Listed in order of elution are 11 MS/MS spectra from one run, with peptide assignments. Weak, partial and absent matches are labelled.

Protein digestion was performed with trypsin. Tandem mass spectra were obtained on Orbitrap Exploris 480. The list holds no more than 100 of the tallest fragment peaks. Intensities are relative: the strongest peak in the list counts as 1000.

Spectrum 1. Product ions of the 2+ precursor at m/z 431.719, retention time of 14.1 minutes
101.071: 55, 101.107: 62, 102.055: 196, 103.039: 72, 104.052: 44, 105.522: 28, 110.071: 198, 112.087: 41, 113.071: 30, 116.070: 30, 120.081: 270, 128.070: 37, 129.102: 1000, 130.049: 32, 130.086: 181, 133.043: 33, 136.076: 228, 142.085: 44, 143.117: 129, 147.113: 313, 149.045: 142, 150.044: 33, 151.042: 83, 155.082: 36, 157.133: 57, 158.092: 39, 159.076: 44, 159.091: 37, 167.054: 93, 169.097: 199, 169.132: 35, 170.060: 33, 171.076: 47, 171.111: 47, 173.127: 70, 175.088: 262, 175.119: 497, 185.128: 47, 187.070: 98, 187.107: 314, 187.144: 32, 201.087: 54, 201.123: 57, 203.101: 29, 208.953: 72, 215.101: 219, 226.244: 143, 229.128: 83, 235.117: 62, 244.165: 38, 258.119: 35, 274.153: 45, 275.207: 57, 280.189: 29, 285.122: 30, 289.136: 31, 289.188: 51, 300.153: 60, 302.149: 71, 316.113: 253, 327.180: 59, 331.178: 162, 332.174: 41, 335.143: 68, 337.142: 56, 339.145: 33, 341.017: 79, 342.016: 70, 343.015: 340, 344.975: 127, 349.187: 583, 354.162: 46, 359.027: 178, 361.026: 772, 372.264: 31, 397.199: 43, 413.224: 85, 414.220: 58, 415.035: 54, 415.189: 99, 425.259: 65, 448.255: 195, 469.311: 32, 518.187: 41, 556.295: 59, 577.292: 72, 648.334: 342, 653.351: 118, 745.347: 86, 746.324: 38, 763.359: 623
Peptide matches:
#1 VDAEVW(ox)K	high
Intensity explained: 41%
Bond coverage: 6 of 6
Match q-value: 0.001
Precursor neutral mass: 861.423 Da
Order not shown by the fragments: none
Marked peaks:
mz,ion
101.107,immonium K
102.055,immonium E
129.102,y1-H2O
130.086,y1-NH3
147.113,y1
159.091,immonium W
187.107,a2
215.101,b2
300.153,int. AEV
316.113,int. DAE
331.178,y2-H2O
349.187,y2
448.255,y3
577.292,y4
648.334,y5
745.347,y6-H2O
763.359,y6

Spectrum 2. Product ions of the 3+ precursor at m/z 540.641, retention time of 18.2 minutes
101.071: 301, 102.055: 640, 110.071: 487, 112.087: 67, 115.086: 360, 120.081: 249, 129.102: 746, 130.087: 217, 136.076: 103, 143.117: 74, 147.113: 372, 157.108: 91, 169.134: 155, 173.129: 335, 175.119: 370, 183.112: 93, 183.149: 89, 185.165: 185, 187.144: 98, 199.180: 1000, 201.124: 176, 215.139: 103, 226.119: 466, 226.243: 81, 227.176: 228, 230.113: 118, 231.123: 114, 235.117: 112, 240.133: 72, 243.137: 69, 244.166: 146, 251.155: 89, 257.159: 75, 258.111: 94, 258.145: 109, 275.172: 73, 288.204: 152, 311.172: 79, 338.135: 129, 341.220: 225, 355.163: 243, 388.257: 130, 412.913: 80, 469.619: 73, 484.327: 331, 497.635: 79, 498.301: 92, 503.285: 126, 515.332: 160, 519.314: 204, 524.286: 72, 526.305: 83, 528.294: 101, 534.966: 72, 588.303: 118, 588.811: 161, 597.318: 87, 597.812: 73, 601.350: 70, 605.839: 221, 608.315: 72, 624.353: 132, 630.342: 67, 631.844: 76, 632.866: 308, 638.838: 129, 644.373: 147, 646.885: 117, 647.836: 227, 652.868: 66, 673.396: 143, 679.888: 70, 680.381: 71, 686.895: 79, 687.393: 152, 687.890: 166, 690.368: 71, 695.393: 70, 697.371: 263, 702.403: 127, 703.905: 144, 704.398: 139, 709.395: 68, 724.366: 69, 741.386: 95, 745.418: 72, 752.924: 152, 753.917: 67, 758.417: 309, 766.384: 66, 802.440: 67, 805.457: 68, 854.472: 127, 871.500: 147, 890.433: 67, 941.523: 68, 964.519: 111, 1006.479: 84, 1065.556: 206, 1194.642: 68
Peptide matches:
#1 LIVTQTM(diox)KGLDIQK	high
Intensity explained: 32%
Bond coverage: 11 of 13
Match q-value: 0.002
Organism: Bos taurus
Precursor neutral mass: 1618.901 Da
Order not shown by the fragments: M7-K8, G9-L10
Marked peaks:
mz,ion
101.071,immonium Q
129.102,y1-H2O
130.087,y1-NH3
147.113,y1
199.180,a2
227.176,b2
243.137,y4-H2O++
258.145,y2-NH3
275.172,y2
388.257,y3
503.285,y4
524.286,y9-H2O++
534.966,p-NH3+++
588.303,y10-H2O++
588.811,y10-NH3++
597.318,y10++
608.315,b11-NH3++
638.838,y11-H2O++
647.836,y11++
673.396,y6
697.371,y12++
753.917,y13++
964.519,y8
1065.556,y9

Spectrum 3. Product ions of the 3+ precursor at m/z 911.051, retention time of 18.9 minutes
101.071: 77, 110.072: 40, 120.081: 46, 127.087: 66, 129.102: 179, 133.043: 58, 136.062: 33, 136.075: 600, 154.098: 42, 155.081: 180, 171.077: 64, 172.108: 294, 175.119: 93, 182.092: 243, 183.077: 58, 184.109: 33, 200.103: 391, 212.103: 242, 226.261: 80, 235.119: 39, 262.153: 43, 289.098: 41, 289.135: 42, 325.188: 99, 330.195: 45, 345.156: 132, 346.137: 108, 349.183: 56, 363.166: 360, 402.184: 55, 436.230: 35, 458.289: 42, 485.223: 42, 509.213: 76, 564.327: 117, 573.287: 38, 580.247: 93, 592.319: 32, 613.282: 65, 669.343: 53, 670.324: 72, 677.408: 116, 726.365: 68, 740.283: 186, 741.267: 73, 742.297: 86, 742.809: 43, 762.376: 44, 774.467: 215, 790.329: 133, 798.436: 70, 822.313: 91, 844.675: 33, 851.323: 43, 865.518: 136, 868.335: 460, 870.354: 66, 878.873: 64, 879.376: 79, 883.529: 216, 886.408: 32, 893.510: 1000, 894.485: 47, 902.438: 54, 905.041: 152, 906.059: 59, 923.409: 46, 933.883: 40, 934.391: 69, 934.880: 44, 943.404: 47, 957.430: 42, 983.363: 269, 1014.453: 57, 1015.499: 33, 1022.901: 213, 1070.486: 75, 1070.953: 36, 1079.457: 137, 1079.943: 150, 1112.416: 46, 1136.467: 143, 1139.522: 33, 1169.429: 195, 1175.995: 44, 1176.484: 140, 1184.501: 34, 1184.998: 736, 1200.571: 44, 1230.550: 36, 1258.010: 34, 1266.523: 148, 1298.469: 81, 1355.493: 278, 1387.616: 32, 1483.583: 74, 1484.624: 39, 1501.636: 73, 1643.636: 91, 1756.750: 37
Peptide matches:
#1 QAYPNLC(cam)QLC(cam)KGEGEN(deam)QC(cam)AC(cam)SSR	very high
Intensity explained: 64%
Bond coverage: 19 of 22
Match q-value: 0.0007
Precursor neutral mass: 2730.131 Da
Order not shown by the fragments: Q1-A2, C7-L9
Marked peaks:
mz,ion
101.071,a1
133.043,immonium C(cam)
136.075,immonium Y
172.108,a2
175.119,y1
182.092,b2-H2O
183.077,b2-NH3
184.109,int. PN-CO
200.103,b2
212.103,int. PN
262.153,y2
289.098,int. C(cam)Q
289.135,int. C(cam)K
325.188,int. PNL
345.156,b3-H2O
346.137,b3-NH3
349.183,y3
363.166,b3
402.184,int. LC(cam)Q
509.213,y4
580.247,y5
669.343,b6-H2O
670.324,b6-NH3
726.365,int. PNLC(cam)QL
740.283,y6
742.297,y13++
790.329,y20+++
822.313,y14++
851.323,y7-NH3
868.335,y7
870.354,y15-NH3++
905.041,p-H2O+++
923.409,b16-H2O++
933.883,y16-H2O++
934.391,y16-H2O++ M+1
957.430,b8-H2O
983.363,y8
1022.901,y17++
1079.457,y18++
1112.416,y9
1136.467,y19++
1169.429,y10
1175.995,y20-H2O++
1176.484,y20-NH3++
1184.998,y20++
1230.550,b10-H2O
1258.010,y21-NH3++
1266.523,y21++
1298.469,y11
1355.493,y12
1483.583,y13
1643.636,y14

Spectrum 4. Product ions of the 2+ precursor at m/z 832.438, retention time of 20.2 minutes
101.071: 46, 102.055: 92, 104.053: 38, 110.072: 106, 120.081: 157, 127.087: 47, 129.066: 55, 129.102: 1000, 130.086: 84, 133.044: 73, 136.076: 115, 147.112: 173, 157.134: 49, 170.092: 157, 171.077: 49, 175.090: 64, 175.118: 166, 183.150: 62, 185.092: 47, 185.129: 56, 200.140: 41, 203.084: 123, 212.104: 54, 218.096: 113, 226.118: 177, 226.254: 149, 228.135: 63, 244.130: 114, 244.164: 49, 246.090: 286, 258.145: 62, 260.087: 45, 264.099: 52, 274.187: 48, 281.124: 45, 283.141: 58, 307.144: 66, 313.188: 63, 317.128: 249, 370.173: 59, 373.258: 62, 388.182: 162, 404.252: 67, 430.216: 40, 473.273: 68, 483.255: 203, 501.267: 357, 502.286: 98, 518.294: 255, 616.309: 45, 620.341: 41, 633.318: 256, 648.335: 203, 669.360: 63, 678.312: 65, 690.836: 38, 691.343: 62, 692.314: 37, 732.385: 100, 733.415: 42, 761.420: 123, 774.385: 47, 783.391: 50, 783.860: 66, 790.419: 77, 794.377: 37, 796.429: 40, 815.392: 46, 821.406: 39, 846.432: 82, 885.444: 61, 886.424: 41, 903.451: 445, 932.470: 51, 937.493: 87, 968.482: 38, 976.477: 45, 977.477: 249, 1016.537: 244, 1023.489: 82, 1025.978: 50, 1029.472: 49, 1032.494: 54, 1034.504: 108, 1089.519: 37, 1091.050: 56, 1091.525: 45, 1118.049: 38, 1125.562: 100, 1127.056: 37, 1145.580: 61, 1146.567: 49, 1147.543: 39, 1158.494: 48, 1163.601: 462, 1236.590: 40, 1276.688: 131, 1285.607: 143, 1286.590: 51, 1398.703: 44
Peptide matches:
#1 SGDKIFIGNVN(deam)NSGLK	very high
Intensity explained: 48%
Bond coverage: 11 of 15
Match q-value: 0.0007
Precursor neutral mass: 1662.861 Da
Order not shown by the fragments: S1-D3, S13-L15
Marked peaks:
mz,ion
120.081,immonium F
129.102,y1-H2O
130.086,y1-NH3
147.112,y1
258.145,int. SGL
260.087,b3
370.173,b4-H2O
388.182,b4
404.252,y4
473.273,a5
483.255,b5-H2O
501.267,b5
518.294,y5
620.341,a6
633.318,y6
648.335,b6
732.385,y7
761.420,b7
846.432,y8
885.444,y9-H2O
886.424,y9-NH3
903.451,y9
932.470,b9
1016.537,y10
1145.580,y11-H2O
1146.567,b11
1163.601,y11
1276.688,y12

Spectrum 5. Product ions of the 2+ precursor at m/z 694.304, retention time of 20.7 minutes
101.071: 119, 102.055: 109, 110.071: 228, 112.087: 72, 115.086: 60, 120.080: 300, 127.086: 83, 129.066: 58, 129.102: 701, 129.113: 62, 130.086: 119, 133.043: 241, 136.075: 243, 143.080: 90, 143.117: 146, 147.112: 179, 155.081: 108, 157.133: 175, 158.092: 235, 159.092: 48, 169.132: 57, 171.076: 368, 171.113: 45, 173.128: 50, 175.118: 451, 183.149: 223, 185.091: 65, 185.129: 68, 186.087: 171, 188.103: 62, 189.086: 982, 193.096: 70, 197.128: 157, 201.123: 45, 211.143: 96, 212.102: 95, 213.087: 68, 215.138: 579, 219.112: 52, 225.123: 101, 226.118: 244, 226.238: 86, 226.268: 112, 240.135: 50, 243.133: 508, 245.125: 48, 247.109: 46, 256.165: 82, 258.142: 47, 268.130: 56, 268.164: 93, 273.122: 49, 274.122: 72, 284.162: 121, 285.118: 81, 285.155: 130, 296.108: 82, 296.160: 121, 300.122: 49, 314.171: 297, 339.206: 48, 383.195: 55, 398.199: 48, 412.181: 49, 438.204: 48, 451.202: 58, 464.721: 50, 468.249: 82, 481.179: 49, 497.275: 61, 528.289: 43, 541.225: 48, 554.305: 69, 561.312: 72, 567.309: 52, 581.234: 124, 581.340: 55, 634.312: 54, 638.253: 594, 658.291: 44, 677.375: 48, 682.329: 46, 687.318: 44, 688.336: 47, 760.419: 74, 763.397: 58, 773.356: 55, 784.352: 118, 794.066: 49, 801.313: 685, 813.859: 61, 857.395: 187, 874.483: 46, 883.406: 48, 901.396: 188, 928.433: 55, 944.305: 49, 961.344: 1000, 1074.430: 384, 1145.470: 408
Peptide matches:
#1 ELALC(cam)YGGM(diox)ADR	high
Intensity explained: 44%
Bond coverage: 7 of 11
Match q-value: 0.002
Precursor neutral mass: 1386.593 Da
Order not shown by the fragments: E1-L2, G8-D11
Marked peaks:
mz,ion
102.055,a1
112.087,immonium R-NH3
129.113,immonium R
133.043,immonium C(cam)
136.075,immonium Y
157.133,int. LA-CO
158.092,y1-NH3
175.118,y1
185.129,int. LA
215.138,a2
225.123,b2-H2O
243.133,b2
273.122,y2-NH3
274.122,int. LC(cam)
296.160,b3-H2O
314.171,b3
481.179,y8++
581.234,y5
638.253,y6
801.313,y7
961.344,y8
1074.430,y9
1145.470,y10

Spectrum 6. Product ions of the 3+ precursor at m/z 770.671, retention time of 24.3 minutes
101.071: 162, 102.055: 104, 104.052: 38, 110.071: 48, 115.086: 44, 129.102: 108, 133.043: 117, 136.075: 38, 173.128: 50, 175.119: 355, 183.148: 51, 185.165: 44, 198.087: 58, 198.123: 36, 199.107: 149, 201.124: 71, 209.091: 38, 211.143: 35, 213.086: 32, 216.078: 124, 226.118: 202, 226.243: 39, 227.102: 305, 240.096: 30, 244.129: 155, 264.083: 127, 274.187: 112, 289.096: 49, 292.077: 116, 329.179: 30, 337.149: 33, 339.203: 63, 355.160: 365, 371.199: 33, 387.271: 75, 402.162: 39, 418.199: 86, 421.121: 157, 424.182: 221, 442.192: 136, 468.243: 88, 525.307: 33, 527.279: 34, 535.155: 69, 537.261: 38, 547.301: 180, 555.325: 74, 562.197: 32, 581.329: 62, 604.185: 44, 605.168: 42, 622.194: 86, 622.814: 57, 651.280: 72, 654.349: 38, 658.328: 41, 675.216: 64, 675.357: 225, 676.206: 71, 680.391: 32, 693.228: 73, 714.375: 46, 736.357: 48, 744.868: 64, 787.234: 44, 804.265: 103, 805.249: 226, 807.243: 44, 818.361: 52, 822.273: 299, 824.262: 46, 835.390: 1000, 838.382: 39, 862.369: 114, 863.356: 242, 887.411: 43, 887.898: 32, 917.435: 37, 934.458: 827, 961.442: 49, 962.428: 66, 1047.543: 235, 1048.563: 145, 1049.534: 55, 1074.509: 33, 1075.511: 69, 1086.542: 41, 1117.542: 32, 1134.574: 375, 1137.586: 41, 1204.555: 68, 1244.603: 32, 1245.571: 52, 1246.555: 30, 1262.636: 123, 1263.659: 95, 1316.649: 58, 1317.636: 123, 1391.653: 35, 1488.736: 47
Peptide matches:
#1 C(cam)MENSAEPEQSLVC(cam)QC(cam)LVR	very high
Intensity explained: 67%
Bond coverage: 15 of 18
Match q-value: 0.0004
Precursor neutral mass: 2308.991 Da
Order not shown by the fragments: C1-M2, N4-S5, P8-E9
Marked peaks:
mz,ion
101.071,immonium Q
102.055,immonium E
104.052,immonium M
133.043,a1
173.128,int. SL-CO
175.119,y1
199.107,int. EP-CO
201.124,int. SL
209.091,int. EP-H2O
227.102,int. EP
264.083,a2
274.187,y2
289.096,int. C(cam)Q
292.077,b2
329.179,int. QSL
337.149,int. PEQ-H2O
355.160,int. PEQ
387.271,y3
402.162,int. ENSA
418.199,y6++
421.121,b3
442.192,int. PEQS
547.301,y4
604.185,b5-H2O
605.168,b5-NH3
622.194,b5
622.814,y10-H2O++
654.349,int. PEQSLV
658.328,y5-NH3
675.216,b6-H2O
675.357,y5
676.206,b6-NH3
693.228,b6
736.357,y12-NH3++
744.868,y12++
804.265,b7-H2O
805.249,b7-NH3
818.361,y6-NH3
822.273,b7
835.390,y6
917.435,y7-NH3
934.458,y7
1047.543,y8
1117.542,y9-NH3
1134.574,y9
1262.636,y10
1488.736,y12

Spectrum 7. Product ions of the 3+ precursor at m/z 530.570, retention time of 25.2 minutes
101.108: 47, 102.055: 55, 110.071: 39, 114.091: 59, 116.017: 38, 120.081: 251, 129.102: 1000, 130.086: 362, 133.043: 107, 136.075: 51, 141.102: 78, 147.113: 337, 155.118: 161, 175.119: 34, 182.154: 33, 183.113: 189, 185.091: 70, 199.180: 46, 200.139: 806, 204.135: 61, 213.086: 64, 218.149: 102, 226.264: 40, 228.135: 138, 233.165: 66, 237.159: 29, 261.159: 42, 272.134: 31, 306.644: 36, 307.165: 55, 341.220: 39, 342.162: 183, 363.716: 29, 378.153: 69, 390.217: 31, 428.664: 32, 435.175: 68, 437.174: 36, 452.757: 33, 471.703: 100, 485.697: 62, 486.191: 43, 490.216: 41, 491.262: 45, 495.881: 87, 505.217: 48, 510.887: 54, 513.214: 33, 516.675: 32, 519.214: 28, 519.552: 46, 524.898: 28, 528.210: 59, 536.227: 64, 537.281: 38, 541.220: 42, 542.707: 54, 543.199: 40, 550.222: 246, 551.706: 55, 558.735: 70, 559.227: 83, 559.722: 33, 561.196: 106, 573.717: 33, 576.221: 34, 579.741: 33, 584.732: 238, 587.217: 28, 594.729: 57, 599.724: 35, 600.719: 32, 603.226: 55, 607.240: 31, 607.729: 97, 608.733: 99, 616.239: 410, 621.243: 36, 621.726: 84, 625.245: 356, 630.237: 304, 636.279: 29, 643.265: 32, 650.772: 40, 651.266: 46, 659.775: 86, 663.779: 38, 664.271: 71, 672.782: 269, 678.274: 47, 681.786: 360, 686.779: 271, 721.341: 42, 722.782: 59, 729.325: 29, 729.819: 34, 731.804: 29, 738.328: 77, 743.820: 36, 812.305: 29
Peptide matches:
#1 NLLFNDNTEC(cam)LAK with a calcium ion in place of two protons (+37.947 Da); the site is not settled	high
Precursor neutral mass: 1588.688 Da
Marked peaks:
mz,ion
101.108,immonium K
102.055,immonium E
120.081,immonium F
129.102,y1-H2O
130.086,y1-NH3
133.043,immonium C(cam)
147.113,y1
200.139,a2
218.149,y2
228.135,b2
341.220,b3
491.262,y4
524.898,p-NH3+++
542.707,y9-H2O++
543.199,y9-NH3++
551.706,y9++
616.239,y10-H2O++
625.245,y10++
672.782,y11-H2O++
681.786,y11++
729.325,y12-H2O++
729.819,y12-NH3++
738.328,y12++

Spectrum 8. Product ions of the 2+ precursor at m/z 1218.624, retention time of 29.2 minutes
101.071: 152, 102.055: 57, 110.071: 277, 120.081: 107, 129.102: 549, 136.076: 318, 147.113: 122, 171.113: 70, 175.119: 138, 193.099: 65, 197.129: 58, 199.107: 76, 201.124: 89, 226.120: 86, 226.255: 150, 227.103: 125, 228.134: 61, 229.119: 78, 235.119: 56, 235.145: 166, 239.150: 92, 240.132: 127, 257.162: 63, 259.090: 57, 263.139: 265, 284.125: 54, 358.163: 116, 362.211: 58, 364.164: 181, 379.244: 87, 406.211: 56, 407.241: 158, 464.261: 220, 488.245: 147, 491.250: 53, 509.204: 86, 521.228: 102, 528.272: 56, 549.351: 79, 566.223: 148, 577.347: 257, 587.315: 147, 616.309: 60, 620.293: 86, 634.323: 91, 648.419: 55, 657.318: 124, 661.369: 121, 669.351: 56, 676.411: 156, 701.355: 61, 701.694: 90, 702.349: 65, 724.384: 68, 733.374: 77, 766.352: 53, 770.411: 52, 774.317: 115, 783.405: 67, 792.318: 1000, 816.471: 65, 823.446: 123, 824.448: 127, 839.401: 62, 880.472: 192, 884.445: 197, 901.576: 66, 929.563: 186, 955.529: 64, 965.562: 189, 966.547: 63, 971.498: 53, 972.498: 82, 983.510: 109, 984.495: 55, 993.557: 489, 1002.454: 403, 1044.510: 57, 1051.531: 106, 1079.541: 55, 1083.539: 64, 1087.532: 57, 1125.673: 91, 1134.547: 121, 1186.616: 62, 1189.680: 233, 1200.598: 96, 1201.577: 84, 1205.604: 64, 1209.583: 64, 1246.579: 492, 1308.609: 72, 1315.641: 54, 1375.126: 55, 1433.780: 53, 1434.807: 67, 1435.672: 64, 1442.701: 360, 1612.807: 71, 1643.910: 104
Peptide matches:
#1 AVVHGIVM(ox)GIPVPFPIPESDGC(cam)K selected as M+1	very high
Intensity explained: 55%
Bond coverage: 15 of 22
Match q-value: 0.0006
Precursor neutral mass: 2435.233 Da (M+1 peak)
Order not shown by the fragments: A1-V2, P11-V12, P13-F14, P15-I16, P17-E18, S19-D20, G21-C22
Marked peaks:
mz,ion
102.055,immonium E
110.071,immonium H
120.081,immonium F
129.102,y1-H2O
147.113,y1
171.113,b2
197.129,int. PV
199.107,int. PE-CO
227.103,int. PE
364.164,y3
379.244,a4
407.241,b4
464.261,b5
549.351,a6
566.223,y5
577.347,b6
648.419,a7
676.411,b7
774.317,y7-H2O
792.318,y7
816.471,b9-CH4SO
823.446,b8
824.448,b8 M+1
880.472,b9
929.563,b10-CH4SO
965.562,a10
993.557,b10
1002.454,y9
1083.539,y20++
1125.673,b12-CH4SO
1189.680,b12
1246.579,y11
1433.780,b14
1442.701,y13
1612.807,y15

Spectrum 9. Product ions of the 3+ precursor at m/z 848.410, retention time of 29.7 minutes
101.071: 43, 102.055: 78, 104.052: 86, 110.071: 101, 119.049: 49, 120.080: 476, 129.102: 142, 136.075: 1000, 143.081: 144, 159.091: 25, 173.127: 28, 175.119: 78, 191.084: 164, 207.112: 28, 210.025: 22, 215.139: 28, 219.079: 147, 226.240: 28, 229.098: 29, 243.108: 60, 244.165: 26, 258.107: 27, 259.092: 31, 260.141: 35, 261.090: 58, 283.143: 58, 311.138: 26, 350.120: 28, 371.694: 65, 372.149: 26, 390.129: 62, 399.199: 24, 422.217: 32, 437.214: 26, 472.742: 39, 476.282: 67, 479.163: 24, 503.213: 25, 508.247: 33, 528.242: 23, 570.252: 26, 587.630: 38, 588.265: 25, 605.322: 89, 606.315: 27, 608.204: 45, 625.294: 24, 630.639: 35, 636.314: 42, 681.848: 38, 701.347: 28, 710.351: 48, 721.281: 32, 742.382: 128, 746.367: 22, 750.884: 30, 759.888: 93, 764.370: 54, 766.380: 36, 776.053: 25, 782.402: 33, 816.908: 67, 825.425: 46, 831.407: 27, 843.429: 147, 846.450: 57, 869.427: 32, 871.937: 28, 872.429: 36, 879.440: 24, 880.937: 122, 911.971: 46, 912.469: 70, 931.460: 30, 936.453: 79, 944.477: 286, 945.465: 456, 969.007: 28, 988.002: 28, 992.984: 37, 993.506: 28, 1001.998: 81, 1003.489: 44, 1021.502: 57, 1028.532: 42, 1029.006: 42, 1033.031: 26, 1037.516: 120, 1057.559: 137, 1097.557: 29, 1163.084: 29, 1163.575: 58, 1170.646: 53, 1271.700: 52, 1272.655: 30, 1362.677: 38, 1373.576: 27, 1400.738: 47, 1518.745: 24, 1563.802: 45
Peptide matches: unknown
Precursor neutral mass: 2542.208 Da

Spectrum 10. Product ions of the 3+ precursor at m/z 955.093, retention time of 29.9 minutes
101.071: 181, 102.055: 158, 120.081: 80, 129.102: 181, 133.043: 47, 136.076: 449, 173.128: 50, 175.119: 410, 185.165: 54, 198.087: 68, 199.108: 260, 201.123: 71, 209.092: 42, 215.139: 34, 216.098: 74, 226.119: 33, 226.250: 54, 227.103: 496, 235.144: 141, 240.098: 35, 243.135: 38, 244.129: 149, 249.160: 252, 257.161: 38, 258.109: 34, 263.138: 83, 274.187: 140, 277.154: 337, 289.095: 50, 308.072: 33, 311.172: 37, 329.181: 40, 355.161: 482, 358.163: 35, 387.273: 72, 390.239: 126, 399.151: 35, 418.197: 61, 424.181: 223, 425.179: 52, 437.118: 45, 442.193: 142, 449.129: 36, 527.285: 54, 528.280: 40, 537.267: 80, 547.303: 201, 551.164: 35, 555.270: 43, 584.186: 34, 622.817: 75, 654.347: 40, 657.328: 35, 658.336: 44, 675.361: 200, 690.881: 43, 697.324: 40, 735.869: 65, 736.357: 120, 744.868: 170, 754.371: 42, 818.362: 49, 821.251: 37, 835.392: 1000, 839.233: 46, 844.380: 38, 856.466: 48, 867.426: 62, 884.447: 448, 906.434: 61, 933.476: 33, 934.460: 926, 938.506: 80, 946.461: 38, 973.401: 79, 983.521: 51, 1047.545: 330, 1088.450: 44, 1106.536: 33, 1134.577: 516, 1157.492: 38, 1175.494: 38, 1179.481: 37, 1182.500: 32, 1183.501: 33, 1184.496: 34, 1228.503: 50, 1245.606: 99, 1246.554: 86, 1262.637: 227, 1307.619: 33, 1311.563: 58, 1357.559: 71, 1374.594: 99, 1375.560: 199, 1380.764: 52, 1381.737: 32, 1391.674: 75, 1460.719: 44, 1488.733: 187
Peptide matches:
#1 YLLFC(cam)M(ox)EN(deam)SAEPEQSLVC(cam)QC(cam)LVR	very high
Intensity explained: 74%
Bond coverage: 16 of 22
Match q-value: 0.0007
Precursor neutral mass: 2862.257 Da
Order not shown by the fragments: Y1-L2, F4-M6, E7-N8, S9-E11
Marked peaks:
mz,ion
101.071,immonium Q
102.055,immonium E
120.081,immonium F
133.043,immonium C(cam)
136.076,immonium Y
173.128,int. SL-CO
175.119,y1
198.087,int. QS-H2O
199.108,int. EP-CO
201.123,int. SL
209.092,int. EP-H2O
216.098,int. QS
227.103,int. EP
240.098,int. EQ-H2O
249.160,a2
257.161,y2-NH3
258.109,int. EQ
274.187,y2
277.154,b2
289.095,int. C(cam)Q
308.072,int. C(cam)M(ox)
311.172,int. QSL-H2O
329.181,int. QSL
355.161,int. PEQ
387.273,y3
390.239,b3
418.197,y6++
437.118,int. C(cam)M(ox)E
442.193,int. PEQS
449.129,int. C(cam)QC(cam)
547.303,y4
584.186,int. FC(cam)M(ox)E
622.817,y10-H2O++
654.347,int. PEQSLV
658.336,y5-NH3
675.361,y5
735.869,y12-H2O++
736.357,y12-NH3++
744.868,y12++
818.362,y6-NH3
835.392,y6
844.380,b6
934.460,y7
1047.545,y8
1088.450,b8
1134.577,y9
1228.503,b10-H2O
1245.606,y10-NH3
1262.637,y10
1311.563,b11-CH4SO
1375.560,b11
1391.674,y11
1488.733,y12

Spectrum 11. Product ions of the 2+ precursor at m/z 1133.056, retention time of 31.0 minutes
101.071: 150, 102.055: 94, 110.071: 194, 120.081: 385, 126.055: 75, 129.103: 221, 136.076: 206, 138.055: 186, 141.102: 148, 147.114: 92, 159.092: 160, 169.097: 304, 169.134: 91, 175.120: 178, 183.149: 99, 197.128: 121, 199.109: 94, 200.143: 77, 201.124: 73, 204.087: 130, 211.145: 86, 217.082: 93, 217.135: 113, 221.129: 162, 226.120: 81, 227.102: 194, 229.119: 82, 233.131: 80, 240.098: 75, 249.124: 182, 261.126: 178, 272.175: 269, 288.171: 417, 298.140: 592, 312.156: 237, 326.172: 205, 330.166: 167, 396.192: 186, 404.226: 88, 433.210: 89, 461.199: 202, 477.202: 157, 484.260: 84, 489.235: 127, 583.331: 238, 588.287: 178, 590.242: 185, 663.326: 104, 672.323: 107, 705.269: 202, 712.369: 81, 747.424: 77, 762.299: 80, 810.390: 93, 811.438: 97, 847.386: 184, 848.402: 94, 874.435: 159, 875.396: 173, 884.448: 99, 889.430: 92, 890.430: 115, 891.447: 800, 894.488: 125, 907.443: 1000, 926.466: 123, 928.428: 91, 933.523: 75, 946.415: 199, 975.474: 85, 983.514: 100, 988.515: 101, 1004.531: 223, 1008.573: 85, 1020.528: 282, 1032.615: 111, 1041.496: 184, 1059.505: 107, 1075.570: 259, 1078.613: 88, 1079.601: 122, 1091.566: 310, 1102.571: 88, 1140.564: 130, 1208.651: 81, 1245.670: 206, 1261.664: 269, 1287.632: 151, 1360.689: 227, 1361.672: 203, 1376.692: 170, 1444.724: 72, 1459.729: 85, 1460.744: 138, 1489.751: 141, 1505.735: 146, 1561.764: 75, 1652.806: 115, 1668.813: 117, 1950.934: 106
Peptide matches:
#1 WLPAEYEDGLALPFGW(ox)TQR	moderate
Precursor neutral mass: 2264.097 Da
Marked peaks:
mz,ion
101.071,immonium Q
102.055,immonium E
120.081,immonium F
136.076,immonium Y
159.092,immonium W
175.120,y1
272.175,a2
298.140,int. PAE
404.226,y3
588.287,y4-H2O
663.326,y5
810.390,y6
889.430,y7-H2O
907.443,y7
1020.528,y8
1091.566,y9
1261.664,y11
1376.692,y12
1505.735,y13
1668.813,y14